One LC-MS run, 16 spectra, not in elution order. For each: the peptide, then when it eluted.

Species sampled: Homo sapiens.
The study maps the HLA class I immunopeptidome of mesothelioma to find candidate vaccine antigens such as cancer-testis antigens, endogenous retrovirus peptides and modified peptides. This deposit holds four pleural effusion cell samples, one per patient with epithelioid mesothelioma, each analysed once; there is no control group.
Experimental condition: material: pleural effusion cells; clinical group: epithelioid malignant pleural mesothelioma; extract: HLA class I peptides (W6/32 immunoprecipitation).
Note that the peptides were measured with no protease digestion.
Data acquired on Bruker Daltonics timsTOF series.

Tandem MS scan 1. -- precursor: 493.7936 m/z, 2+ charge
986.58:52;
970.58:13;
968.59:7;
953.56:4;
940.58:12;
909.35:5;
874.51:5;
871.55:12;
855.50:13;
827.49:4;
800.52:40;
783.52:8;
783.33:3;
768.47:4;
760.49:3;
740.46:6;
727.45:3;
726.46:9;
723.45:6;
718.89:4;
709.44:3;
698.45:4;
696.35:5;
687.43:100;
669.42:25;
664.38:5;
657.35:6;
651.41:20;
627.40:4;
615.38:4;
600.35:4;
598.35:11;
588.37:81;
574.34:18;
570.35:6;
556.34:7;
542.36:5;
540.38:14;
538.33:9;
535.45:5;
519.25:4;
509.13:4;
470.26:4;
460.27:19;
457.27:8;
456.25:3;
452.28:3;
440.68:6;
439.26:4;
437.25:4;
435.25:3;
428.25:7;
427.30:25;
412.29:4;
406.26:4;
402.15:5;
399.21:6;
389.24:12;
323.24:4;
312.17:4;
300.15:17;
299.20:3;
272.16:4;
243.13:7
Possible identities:
1. DALVKAKEL | confident
Interpreted peaks:
  687.43 y6
  588.37 y5
  986.58 p
  800.52 y7
  427.30 internal VKAK
  669.42 y6-18
  460.27 y4
  300.15 b3
  855.50 b8
  871.55 y8
  389.24 y3
  598.35 b6
  726.46 b7
  457.27 internal KAKE
  783.52 y7-17
  428.25 b8^2
  243.13 y2-18
  399.21 b4
  570.35 y5-18
  827.49 a8
  698.45 a7
  272.16 a3
  412.29 internal ALVK
  709.44 b7-17
  299.20 internal VKA
RT: 15.7 min

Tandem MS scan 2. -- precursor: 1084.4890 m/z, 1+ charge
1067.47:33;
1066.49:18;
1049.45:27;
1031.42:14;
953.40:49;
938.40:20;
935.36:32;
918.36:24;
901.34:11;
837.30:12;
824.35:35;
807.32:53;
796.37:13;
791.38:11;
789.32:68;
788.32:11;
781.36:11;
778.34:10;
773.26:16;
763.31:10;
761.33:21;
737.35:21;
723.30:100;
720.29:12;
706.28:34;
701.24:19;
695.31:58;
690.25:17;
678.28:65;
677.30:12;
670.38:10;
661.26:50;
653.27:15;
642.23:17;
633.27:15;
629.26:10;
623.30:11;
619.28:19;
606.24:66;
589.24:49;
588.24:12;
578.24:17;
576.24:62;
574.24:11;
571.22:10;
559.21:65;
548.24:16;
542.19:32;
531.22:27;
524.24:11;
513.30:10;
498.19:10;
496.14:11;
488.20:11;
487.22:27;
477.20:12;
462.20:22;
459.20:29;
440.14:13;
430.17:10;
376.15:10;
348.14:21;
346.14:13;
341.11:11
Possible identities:
1. FAENNFTEL | confident
Interpreted peaks:
  723.30 b6
  559.21 b5-17
  576.24 b5
  695.31 a6
  807.32 b7-17
  953.40 b8
  824.35 b7
  706.28 b6-17
  1067.47 p-17
  462.20 b4
  737.35 y6
  1066.49 p-18
  548.24 a5
  796.37 a7
  623.30 y5
RT: 36.0 min

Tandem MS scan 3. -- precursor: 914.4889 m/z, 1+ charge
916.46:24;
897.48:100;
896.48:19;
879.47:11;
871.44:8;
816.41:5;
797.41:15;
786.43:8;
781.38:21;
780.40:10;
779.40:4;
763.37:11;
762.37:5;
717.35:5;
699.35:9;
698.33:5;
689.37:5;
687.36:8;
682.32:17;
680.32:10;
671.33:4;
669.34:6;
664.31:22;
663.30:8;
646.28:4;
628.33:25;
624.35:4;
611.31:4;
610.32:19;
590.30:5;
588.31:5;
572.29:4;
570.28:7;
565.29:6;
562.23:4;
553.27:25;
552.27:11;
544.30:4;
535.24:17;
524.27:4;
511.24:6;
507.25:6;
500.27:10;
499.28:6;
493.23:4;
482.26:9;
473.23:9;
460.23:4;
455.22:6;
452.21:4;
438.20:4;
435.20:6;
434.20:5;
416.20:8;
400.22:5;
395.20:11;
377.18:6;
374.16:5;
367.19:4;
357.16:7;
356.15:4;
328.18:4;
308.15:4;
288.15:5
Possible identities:
1. QPVSGTQVV | confident
Interpreted peaks:
  897.48 p-17
  553.27 b6-17
  896.48 p-18
  797.41 b8
  552.27 b6-18
  395.20 b4-17
  680.32 b7-18
  780.40 b8-17
  786.43 y8
  570.28 b6
  689.37 y7
  698.33 b7
  374.16 internal SGTQ
  590.30 y6
  779.40 b8-18
  452.21 b5-17
  572.29 y6-18
RT: 15.3 min

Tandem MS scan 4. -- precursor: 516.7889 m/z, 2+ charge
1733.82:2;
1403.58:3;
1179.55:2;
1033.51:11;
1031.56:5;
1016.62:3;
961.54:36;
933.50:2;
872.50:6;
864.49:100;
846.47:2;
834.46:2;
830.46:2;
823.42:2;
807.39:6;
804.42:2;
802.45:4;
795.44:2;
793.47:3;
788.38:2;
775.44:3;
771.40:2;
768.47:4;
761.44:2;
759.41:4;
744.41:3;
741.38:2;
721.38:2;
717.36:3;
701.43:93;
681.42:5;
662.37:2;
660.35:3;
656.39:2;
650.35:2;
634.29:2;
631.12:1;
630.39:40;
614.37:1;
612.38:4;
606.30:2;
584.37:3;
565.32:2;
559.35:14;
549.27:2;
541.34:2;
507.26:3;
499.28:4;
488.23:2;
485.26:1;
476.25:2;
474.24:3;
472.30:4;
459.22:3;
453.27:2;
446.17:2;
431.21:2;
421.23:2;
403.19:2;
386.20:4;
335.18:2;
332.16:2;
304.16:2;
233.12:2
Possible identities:
1. APYAASRLLA | confident
Interpreted peaks:
  864.49 y8
  701.43 y7
  630.39 y6
  961.54 y9
  559.35 y5
  802.45 a8
  612.38 y6-18
  717.36 b7
  830.46 b8
  541.34 y5-18
  332.16 b3
  846.47 y8-18
  403.19 b4
  304.16 a3
RT: 23.9 min

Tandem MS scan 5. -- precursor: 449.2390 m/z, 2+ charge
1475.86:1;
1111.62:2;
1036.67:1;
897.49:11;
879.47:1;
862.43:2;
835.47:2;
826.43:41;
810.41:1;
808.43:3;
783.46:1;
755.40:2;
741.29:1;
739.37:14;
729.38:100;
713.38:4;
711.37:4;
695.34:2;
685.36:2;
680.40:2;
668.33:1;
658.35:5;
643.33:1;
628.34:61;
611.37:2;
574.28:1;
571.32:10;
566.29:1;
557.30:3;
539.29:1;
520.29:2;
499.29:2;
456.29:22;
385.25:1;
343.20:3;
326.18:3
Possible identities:
1. APTGDLPRA | confident
Interpreted peaks:
  729.38 y7
  628.34 y6
  826.43 y8
  456.29 y4
  571.32 y5
  711.37 y7-18
  343.20 y3
  808.43 b8
  326.18 y3-17
RT: 12.3 min

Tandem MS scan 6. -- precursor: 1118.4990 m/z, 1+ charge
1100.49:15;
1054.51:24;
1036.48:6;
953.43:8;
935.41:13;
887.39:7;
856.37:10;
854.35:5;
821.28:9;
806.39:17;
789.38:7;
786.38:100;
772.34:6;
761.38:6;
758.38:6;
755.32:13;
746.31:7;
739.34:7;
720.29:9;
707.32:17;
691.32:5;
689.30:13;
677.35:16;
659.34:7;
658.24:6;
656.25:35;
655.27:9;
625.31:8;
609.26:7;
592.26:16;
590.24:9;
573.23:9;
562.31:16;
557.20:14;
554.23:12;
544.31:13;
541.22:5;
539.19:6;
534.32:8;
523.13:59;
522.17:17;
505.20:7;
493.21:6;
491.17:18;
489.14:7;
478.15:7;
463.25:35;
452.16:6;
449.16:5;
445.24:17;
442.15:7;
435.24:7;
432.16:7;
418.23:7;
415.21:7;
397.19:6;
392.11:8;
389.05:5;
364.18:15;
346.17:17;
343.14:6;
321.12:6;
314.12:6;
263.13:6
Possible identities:
1. VYTVVDEM[Oxidation]F | confident
Interpreted peaks:
  463.25 b4
  656.25 y5
  1054.51 p-64
  491.17 internal VDEM[Oxidation]
  445.24 b4-18
  806.39 b7
  677.35 b6
  562.31 b5
  592.26 y5-64
  1100.49 p-18
  364.18 b3
  557.20 y4
  935.41 b8-18
  544.31 b5-18
  755.32 y6
  856.37 y7
  953.43 b8
  392.11 internal DEM[Oxidation]
  534.32 a5
  442.15 y3
  415.21 internal TVVD
  659.34 b6-18
  263.13 b2
  539.19 y4-18
  691.32 y6-64
RT: 34.9 min

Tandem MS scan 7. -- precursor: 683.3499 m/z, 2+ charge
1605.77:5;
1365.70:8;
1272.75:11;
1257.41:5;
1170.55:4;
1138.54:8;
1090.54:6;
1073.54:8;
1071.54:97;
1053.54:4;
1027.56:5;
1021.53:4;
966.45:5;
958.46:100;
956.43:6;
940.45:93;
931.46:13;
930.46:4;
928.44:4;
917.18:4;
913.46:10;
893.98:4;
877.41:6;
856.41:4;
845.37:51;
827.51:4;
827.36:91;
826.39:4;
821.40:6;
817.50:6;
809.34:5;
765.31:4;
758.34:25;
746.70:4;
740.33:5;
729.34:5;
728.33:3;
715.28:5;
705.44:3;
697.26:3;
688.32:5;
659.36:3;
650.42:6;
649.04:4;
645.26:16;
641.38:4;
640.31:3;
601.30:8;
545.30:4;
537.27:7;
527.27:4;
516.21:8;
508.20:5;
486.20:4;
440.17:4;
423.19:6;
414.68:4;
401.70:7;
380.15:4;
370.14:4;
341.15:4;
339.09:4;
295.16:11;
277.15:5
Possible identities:
1. HYSQELSLLYL | confident
Interpreted peaks:
  958.46 b8
  1071.54 b9
  940.45 b8-18
  827.36 b7-18
  845.37 b7
  758.34 b6
  645.26 b5
  295.16 y2
  1365.70 p
  516.21 b4
  423.19 b7^2
  277.15 y2-18
  740.33 b6-18
  508.20 internal YSQE
  1053.54 b9-18
  930.46 a8
  414.68 b7-17^2
  527.27 b9-18^2
RT: 52.7 min

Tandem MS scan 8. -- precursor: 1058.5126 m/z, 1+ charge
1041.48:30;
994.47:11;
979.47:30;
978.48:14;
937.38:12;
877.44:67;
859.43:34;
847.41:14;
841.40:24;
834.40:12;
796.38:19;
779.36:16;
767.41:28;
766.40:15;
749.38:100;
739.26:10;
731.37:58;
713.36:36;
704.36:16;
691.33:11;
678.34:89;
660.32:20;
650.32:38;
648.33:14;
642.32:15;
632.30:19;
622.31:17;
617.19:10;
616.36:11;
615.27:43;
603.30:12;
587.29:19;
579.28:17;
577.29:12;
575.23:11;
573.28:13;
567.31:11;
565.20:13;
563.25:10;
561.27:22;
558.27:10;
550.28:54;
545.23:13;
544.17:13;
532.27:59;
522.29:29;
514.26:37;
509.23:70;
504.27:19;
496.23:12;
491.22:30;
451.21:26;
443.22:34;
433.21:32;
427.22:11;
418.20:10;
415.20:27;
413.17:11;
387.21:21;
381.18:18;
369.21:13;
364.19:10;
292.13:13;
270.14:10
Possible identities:
1. VYTSVQAQY | confident
Interpreted peaks:
  749.38 b7
  678.34 b6
  509.23 y4
  877.44 b8
  532.27 b5-18
  731.37 b7-18
  550.28 b5
  859.43 b8-18
  433.21 b4-18
  1041.48 p-17
  491.22 y4-18
  522.29 a5
  451.21 b4
  660.32 b6-18
  796.38 y7
  381.18 y3
  779.36 y7-17
  292.13 y2-18
  427.22 internal VQAQ
  364.19 b3
RT: 17.2 min

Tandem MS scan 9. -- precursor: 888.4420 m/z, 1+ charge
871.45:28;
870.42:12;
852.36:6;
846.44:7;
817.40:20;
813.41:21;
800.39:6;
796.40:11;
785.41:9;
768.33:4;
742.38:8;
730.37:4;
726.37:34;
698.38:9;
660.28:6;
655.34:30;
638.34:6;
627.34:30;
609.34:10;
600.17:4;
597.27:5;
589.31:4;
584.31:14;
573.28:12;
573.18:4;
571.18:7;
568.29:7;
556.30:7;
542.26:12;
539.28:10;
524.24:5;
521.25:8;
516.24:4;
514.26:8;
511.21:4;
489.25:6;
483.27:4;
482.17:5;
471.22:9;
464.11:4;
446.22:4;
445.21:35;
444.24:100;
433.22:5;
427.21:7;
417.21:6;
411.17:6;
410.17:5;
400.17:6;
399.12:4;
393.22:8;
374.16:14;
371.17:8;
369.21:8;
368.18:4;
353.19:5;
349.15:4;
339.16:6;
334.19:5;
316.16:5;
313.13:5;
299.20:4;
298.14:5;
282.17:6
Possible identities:
1. APFEPLASG | confident
Interpreted peaks:
  444.24 y5
  445.21 b4
  726.37 b7
  655.34 b6
  627.34 a6
  813.41 b8
  817.40 y8
  584.31 internal PFEPL
  374.16 internal PFE
  573.28 y6
  542.26 b5
  870.42 p-18
  785.41 a8
  698.38 a7
  471.22 internal PFEP
  514.26 a5
  369.21 internal PLAS
  282.17 internal PLA
  417.21 a4
  316.16 b3
  524.24 b5-18
  446.22 b4 M+1
RT: 29.0 min

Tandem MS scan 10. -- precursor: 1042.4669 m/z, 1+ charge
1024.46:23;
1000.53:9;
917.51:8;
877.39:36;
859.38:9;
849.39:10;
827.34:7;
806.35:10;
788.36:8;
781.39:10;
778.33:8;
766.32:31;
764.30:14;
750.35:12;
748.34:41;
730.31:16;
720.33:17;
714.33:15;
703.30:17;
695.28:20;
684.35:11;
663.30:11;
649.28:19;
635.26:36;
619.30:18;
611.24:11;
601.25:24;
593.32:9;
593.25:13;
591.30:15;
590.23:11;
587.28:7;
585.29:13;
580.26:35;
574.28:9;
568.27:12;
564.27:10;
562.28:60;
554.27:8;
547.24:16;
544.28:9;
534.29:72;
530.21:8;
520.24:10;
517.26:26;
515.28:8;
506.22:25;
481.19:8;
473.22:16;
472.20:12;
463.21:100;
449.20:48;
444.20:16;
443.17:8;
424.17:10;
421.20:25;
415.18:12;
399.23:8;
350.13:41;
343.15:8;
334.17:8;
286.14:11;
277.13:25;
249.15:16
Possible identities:
1. IYADVGEEF | confident
Interpreted peaks:
  463.21 b4
  534.29 a5
  562.28 b5
  449.20 internal YADV
  748.34 b7
  350.13 internal YAD
  877.39 b8
  580.26 y5
  766.32 y7
  1024.46 p-18
  695.28 y6
  619.30 b6
  249.15 a2
  591.30 a6
  415.18 internal VGEE
  286.14 internal ADV
  849.39 a8
  424.17 y3
  859.38 b8-18
  544.28 b5-18
  343.15 internal ADVG
  481.19 y4
RT: 33.0 min

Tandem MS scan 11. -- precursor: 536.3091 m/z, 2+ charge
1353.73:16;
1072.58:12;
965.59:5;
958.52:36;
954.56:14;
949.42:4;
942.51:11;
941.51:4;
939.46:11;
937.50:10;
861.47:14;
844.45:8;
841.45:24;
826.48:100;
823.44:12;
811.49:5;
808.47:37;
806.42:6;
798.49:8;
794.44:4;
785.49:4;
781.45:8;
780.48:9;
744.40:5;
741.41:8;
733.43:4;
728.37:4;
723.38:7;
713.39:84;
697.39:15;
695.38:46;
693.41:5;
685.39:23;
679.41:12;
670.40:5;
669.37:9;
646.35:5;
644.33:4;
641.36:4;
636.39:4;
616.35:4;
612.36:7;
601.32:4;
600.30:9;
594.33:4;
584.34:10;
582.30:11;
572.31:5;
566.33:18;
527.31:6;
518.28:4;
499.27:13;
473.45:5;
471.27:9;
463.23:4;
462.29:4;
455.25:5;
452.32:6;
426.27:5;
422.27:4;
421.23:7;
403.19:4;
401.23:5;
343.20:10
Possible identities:
1. LPKSWTIQV | confident
Interpreted peaks:
  826.48 b7
  713.39 b6
  695.38 b6-18
  808.47 b7-18
  958.52 y8
  685.39 a6
  861.47 y7
  499.27 internal PKSW
  343.20 internal TIQ
  937.50 b8-17
  600.30 internal PKSWT
  844.45 y7-17
  798.49 a7
  527.31 p-18^2
  646.35 y5
  426.27 b4
  601.32 internal PKSWT M+1
  941.51 y8-17
  594.33 b5-18
RT: 37.2 min

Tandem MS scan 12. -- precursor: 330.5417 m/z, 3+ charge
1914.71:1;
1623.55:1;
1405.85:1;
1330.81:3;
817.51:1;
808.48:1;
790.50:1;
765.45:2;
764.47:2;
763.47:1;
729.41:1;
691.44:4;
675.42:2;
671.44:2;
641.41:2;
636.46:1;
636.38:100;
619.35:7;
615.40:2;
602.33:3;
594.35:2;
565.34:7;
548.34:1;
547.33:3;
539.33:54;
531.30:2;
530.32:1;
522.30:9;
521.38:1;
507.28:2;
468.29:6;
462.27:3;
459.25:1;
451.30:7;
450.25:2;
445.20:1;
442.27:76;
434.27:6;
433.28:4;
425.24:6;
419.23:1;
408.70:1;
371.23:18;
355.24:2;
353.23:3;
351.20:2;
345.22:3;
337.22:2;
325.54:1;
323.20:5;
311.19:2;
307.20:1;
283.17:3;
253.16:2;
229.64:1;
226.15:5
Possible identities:
1. KPKPPPVRA | confident
Interpreted peaks:
  636.38 y6
  442.27 y4
  539.33 y5
  522.30 y5-17
  451.30 b4
  619.35 y6-17
  425.24 y4-17
  434.27 b4-17
  226.15 b2
  323.20 b6^2
  433.28 b4-18
  353.23 internal PVR
  345.22 y3
  547.33 internal PPPVR
  337.22 b3-17
  764.47 y7
  548.34 b5
RT: 5.7 min

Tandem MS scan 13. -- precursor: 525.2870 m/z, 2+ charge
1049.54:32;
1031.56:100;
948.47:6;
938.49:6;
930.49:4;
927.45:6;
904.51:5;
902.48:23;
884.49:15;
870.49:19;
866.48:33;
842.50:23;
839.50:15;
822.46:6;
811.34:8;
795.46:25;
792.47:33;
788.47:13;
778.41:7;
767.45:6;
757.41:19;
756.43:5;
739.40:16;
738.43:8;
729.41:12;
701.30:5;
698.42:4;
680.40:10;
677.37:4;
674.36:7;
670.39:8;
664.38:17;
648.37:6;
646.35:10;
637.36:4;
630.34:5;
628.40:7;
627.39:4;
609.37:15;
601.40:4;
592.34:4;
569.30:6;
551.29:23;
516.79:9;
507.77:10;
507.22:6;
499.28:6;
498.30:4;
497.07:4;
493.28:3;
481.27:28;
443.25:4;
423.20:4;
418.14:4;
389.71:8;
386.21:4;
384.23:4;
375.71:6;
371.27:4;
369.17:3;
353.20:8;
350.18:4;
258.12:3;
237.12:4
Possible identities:
1. EQKLKWAF | confident
Interpreted peaks:
  866.48 b7-18
  792.47 y6
  481.27 b4-18
  795.46 b6-18
  551.29 y4
  664.38 y5
  609.37 b5-18
  884.49 b7
  516.79 p-17^2
  499.28 b4
  237.12 y2
  423.20 y3
  627.39 b5
  386.21 b3
  258.12 b2
  369.17 b3-17
RT: 28.9 min

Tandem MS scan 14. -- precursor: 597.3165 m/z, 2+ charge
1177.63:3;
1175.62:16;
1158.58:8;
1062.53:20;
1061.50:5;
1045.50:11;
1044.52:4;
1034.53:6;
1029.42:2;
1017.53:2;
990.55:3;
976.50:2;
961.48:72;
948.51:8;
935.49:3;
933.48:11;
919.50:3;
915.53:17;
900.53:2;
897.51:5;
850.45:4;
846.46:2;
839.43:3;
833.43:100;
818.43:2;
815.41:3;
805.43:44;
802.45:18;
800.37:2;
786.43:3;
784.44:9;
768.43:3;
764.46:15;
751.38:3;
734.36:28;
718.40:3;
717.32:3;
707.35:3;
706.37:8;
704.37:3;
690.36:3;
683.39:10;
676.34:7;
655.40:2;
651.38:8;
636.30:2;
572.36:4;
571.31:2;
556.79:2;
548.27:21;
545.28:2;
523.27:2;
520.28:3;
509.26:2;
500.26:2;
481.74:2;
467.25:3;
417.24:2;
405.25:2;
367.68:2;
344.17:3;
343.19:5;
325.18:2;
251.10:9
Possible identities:
1. DYLRWVQTL | confident
Interpreted peaks:
  833.43 b6
  961.48 b7
  805.43 a6
  734.36 b5
  548.27 b4
  1062.53 b8
  802.45 y6
  915.53 y7
  933.48 a7
  1045.50 b8-17
  784.44 y6-18
  251.10 a2
  706.37 a5
  1034.53 a8
  897.51 y7-18
  343.19 y3-18
  1044.52 b8-18
  717.32 b5-17
  815.41 b6-18
  520.28 a4
  344.17 y3-17
  367.68 b5^2
RT: 50.9 min

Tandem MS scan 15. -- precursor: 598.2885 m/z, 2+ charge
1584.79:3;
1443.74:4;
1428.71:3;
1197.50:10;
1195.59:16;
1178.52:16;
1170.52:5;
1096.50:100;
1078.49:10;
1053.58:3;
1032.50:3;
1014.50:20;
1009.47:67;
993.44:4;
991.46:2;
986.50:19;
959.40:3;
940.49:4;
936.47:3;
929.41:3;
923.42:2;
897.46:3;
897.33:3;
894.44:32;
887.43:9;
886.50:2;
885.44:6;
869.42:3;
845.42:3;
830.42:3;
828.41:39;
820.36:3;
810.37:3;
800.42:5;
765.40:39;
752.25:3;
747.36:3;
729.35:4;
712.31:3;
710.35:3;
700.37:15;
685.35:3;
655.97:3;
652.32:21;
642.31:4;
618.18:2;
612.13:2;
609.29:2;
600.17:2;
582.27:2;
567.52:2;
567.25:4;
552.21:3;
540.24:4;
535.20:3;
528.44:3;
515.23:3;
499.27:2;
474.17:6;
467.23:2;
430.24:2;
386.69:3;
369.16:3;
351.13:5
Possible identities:
1. VSDELRQWY | confident
Interpreted peaks:
  1096.50 y8
  1009.47 y7
  828.41 b7
  765.40 y5
  894.44 y6
  652.32 y4
  1014.50 b8
  986.50 a8
  1078.49 y8-18
  800.42 a7
  540.24 y8-17^2
  991.46 y7-18
RT: 27.8 min

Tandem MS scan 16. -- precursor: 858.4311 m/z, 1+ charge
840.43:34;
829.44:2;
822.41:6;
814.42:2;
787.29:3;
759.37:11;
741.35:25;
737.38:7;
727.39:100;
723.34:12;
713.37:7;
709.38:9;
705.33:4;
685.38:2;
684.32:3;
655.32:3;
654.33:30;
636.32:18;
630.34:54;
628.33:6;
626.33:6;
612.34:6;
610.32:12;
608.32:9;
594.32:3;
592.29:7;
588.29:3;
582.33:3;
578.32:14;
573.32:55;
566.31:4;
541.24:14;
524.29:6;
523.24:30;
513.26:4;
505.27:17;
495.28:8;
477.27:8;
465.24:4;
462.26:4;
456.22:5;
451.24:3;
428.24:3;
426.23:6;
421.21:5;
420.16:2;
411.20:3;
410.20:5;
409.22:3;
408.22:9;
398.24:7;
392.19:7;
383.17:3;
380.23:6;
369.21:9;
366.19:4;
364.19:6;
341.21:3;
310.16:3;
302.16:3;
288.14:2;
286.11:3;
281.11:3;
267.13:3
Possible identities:
1. MPGPGTLSV | confident
Interpreted peaks:
  727.39 y8
  573.32 y6
  630.34 y7
  840.43 p-18
  654.33 b7
  523.24 b6-18
  741.35 b8
  636.32 b7-18
  541.24 b6
  723.34 b8-18
  709.38 y8-18
  369.21 internal PGTL
  612.34 y7-18
  626.33 a7
  410.20 internal PGPGT
  383.17 b4
  655.32 b7 M+1
RT: 31.5 min